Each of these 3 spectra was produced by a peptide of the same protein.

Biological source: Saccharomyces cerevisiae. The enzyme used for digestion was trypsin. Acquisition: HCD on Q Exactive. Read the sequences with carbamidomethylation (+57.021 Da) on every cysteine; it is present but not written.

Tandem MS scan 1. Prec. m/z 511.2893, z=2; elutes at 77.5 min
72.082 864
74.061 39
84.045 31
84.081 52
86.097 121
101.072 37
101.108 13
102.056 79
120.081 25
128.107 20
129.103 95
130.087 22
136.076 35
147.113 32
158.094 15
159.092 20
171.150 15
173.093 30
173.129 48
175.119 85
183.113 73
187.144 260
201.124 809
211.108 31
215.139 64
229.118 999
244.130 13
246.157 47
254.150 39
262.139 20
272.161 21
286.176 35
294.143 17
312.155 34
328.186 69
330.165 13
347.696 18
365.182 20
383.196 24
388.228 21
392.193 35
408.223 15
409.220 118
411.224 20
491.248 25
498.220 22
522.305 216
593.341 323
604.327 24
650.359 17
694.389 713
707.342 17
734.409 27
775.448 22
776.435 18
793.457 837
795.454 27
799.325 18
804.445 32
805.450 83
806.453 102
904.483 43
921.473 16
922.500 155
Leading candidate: VEVTALYAR
Certainty: almost certain, 99%
Alternative assignments: none
Ions assigned: imm(V) (72.082) | imm(T) (74.061) | imm(E-H2O) (84.045) | imm(L/I) (86.097) | imm(E) (102.056) | imm(Y) (136.076) | y1-NH3 (158.094) | internal TA (173.093) | y1 (175.119) | a2 (201.124) | b2-H2O (211.108) | b2 (229.118) | y2 (246.157) | internal VTA-H2O (254.150) | internal VTA (272.161) | internal TAL (286.176) | internal EVT-H2O (312.155) | b3 (328.186) | internal EVT (330.165) | y6 2+ (347.696) | y7-H2O 2+ (388.228) | y3-NH3 (392.193) | y3 (409.220) | b4-H2O (411.224) | y4 (522.305) | y5 (593.341) | y6 (694.389) | y7-H2O (775.448) | y7-NH3 (776.435) | y7 (793.457) | y8-H2O (904.483) | y8 (922.500)

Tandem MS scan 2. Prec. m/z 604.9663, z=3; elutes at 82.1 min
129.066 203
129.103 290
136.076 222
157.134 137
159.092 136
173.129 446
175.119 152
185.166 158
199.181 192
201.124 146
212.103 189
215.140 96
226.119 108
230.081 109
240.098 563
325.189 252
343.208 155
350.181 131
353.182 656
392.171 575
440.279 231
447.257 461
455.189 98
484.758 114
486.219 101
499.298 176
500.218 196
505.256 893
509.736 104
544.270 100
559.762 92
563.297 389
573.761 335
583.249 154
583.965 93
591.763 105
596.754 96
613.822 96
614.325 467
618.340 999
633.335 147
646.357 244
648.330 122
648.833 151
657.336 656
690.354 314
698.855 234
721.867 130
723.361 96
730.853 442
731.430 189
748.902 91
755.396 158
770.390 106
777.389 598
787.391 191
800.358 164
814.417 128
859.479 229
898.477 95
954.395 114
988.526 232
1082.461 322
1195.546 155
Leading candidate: [-17.0265]-QQLM[+15.9949]STHEQILICGR
Certainty: almost certain, 99%
Alternative assignments: none
Ions assigned: y1 (175.119) | a2 (212.103) | b2 (240.098) | a3 (325.189) | b3 (353.182) | y3 (392.171) | internal STHE (455.189) | b4 (500.218) | y4 (505.256) | y9 2+ (563.297) | y10 2+ (613.822) | y5 (618.340) | y11-H2O 2+ (648.330) | y11-H2O 2+ iso1 (648.833) | y11 2+ (657.336) | y12-CH4SO 2+ (698.855) | y12 2+ (730.853) | y6 (731.430) | y13-CH4SO 2+ (755.396) | y13 2+ (787.391) | y7 (859.479) | b8 (954.395) | y8 (988.526) | b9 (1082.461) | b10 (1195.546)

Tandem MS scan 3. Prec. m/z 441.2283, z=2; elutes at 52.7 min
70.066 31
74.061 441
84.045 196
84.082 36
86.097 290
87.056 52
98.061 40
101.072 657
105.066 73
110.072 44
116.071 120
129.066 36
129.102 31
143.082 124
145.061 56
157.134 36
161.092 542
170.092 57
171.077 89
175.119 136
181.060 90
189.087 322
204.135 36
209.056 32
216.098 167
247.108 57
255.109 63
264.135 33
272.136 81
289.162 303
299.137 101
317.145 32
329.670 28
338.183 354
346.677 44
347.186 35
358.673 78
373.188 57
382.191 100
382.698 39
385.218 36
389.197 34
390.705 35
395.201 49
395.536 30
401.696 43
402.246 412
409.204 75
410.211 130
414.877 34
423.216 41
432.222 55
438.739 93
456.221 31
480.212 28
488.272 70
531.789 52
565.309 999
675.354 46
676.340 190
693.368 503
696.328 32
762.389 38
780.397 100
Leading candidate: TSQYINR
Certainty: almost certain, 99%
Alternative assignments: none
Ions assigned: a1 (74.061) | imm(Q-NH3) (84.045) | imm(L/I) (86.097) | imm(N) (87.056) | imm(Q) (101.072) | a2 (161.092) | b2-H2O (171.077) | y1 (175.119) | b2 (189.087) | internal SQ (216.098) | y2-NH3 (272.136) | y2 (289.162) | b3-H2O (299.137) | b3 (317.145) | y5 2+ (347.186) | y6-NH3 2+ (382.191) | y3-NH3 (385.218) | y6 2+ (390.705) | y3 (402.246) | prec-H2O 2+ (432.222) | b4 (480.212) | y4 (565.309) | y5-NH3 (676.340) | y5 (693.368) | y6-H2O (762.389) | y6 (780.397)

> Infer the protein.
Low-affinity Fe(2+) transport protein (FET4, P40988).

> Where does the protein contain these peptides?
QQLMSTHEQILICGR (145-159), TSQYINR (455-461), VEVTALYAR (524-532).

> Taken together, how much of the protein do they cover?
Together they cover 31 out of 552 residues (6%).